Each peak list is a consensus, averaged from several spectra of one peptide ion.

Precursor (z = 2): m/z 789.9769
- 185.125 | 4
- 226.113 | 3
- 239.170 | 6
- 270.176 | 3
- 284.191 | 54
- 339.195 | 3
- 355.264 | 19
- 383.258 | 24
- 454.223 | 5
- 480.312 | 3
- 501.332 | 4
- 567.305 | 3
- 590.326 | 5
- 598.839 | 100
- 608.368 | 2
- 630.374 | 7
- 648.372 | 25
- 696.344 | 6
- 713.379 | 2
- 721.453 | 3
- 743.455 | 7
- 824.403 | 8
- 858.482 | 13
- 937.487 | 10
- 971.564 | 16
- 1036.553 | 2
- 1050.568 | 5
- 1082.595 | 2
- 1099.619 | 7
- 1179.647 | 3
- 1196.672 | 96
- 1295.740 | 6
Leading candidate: LAVVPQLDIEQILK (very high)
PTMs: none
Explained intensity: 93%
Residues the ladder does not order: L1-A2, Q11-K14
Peaks accounted for:
- 185.125 | 4 (b2)
- 226.113 | 3 (int PQ)
- 239.170 | 6 (none)
- 270.176 | 3 (int AVV)
- 284.191 | 54 (b3)
- 339.195 | 3 (int PQL)
- 355.264 | 19 (y3-H2O)
- 383.258 | 24 (b4)
- 454.223 | 5 (int PQLD)
- 480.312 | 3 (b5)
- 501.332 | 4 (y4)
- 567.305 | 3 (int PQLDI)
- 590.326 | 5 (y10-NH3^2)
- 598.839 | 100 (y10^2)
- 608.368 | 2 (b6)
- 630.374 | 7 (y5)
- 648.372 | 25 (y11^2)
- 696.344 | 6 (int PQLDIE)
- 713.379 | 2 (none)
- 721.453 | 3 (b7)
- 743.455 | 7 (y6)
- 824.403 | 8 (none)
- 858.482 | 13 (y7)
- 937.487 | 10 (none)
- 971.564 | 16 (y8)
- 1036.553 | 2 (none)
- 1050.568 | 5 (none)
- 1082.595 | 2 (y9-NH3)
- 1099.619 | 7 (y9)
- 1179.647 | 3 (y10-NH3)
- 1196.672 | 96 (y10)
- 1295.740 | 6 (y11)

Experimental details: Organism: Zea mays. Fragmentation technique: CID.